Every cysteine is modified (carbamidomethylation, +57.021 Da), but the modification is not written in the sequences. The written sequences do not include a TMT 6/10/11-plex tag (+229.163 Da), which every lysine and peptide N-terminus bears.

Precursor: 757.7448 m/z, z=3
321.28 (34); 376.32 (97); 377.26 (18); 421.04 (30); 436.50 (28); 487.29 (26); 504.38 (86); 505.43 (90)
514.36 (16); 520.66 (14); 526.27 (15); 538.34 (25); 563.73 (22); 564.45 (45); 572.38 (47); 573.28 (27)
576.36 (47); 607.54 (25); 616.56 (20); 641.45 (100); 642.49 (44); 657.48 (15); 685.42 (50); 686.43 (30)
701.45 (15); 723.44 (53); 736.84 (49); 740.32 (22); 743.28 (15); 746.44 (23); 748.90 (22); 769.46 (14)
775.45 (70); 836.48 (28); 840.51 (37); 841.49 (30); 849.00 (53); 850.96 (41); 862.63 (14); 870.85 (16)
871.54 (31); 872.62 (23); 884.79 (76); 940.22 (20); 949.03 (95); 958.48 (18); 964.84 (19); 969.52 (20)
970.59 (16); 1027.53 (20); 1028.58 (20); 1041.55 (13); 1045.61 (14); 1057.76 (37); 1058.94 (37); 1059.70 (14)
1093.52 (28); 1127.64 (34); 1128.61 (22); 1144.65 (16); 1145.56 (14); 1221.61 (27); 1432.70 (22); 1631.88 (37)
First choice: NLDLWSSVSAEAQHQK
Estimated confidence: confident
Error: +2.9 ppm | Intensity explained: 49% | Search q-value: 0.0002 | Taxon: Homo sapiens | Neutral mass: 2270.213 Da | Order not fixed by the main ion series: L2-D3
Fragment ions:
321.28 (34) "y(3)^2"; 376.32 (97) "y(1)"; 377.26 (18) "y(1) 13C"; 421.04 (30) "y(5)^2"; 436.50 (28) "b(5)^2"; 487.29 (26) "y(2)-NH3"; 504.38 (86) "y(2)"; 505.43 (90) "n/a"
514.36 (16) "n/a"; 520.66 (14) "n/a"; 526.27 (15) "n/a"; 538.34 (25) "n/a"; 563.73 (22) "n/a"; 564.45 (45) "y(8)^2"; 572.38 (47) "b(3)"; 573.28 (27) "n/a"
576.36 (47) "n/a"; 607.54 (25) "b(9)-H2O^2"; 616.56 (20) "b(9)^2"; 641.45 (100) "y(3)"; 642.49 (44) "y(3) 13C"; 657.48 (15) "y(10)^2 or a(4)"; 685.42 (50) "b(4)"; 686.43 (30) "n/a"
701.45 (15) "n/a"; 723.44 (53) "n/a"; 736.84 (49) "n/a"; 740.32 (22) "n/a"; 743.28 (15) "n/a"; 746.44 (23) "n/a"; 748.90 (22) "n/a"; 769.46 (14) "y(4)"
775.45 (70) "n/a"; 836.48 (28) "n/a"; 840.51 (37) "y(5)"; 841.49 (30) "n/a"; 849.00 (53) "n/a"; 850.96 (41) "n/a"; 862.63 (14) "n/a"; 870.85 (16) "n/a"
871.54 (31) "b(5)"; 872.62 (23) "n/a"; 884.79 (76) "b(14)^2"; 940.22 (20) "n/a"; 949.03 (95) "n/a"; 958.48 (18) "b(6)"; 964.84 (19) "y(15)^2"; 969.52 (20) "y(6)"
970.59 (16) "y(6) 13C"; 1027.53 (20) "b(7)-H2O"; 1028.58 (20) "b(7)-NH3"; 1041.55 (13) "n/a"; 1045.61 (14) "b(7)"; 1057.76 (37) "n/a"; 1058.94 (37) "n/a"; 1059.70 (14) "n/a"
1093.52 (28) "n/a"; 1127.64 (34) "y(8)"; 1128.61 (22) "y(8) 13C"; 1144.65 (16) "b(8)"; 1145.56 (14) "b(8) 13C"; 1221.61 (27) "n/a"; 1432.70 (22) "n/a"; 1631.88 (37) "n/a"

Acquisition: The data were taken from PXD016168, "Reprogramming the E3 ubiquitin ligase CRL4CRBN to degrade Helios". Source species: Homo sapiens. Recorded for this sample: run type: fraction series; strain: Jurkat; material: cells; health: T-cell acute lymphoblastic leukemia cell line; time: 4 hours; tmt channels: vehicle (DMSO) x3, ALV1 1 µM, ALV2 1 µM; fraction: 7. Protease: trypsin. Fragmentation was carried out by CID, with Orbitrap Fusion Lumos as the instrument. Fragment masses are of low resolution, good to about 0.5 m/z.